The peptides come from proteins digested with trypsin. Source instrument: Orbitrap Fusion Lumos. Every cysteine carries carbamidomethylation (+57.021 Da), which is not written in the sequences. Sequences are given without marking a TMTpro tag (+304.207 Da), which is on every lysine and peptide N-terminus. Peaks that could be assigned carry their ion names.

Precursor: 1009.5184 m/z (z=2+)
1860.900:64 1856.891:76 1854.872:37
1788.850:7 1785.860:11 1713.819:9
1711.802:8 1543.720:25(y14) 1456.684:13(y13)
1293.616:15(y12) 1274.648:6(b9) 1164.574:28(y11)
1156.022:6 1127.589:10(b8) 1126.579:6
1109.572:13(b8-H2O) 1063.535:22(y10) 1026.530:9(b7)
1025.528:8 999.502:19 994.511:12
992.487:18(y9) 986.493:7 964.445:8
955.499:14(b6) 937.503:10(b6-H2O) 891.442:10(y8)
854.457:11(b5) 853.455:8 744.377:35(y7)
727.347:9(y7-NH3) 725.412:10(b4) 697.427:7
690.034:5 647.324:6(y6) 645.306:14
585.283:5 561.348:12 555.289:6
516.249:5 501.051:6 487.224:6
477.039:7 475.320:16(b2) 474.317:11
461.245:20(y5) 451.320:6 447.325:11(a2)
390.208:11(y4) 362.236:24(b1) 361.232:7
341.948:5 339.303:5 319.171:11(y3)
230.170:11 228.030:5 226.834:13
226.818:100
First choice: GISYETATFPWAASGR, near certain
Modifications: only the fixed ones
Chemical formula: C86[13C]7H137N21[15N]2O27
Theoretical neutral mass: 2017.0230 Da
Neutral mass: 2017.022 Da
Stretches of unproven order: S14-R16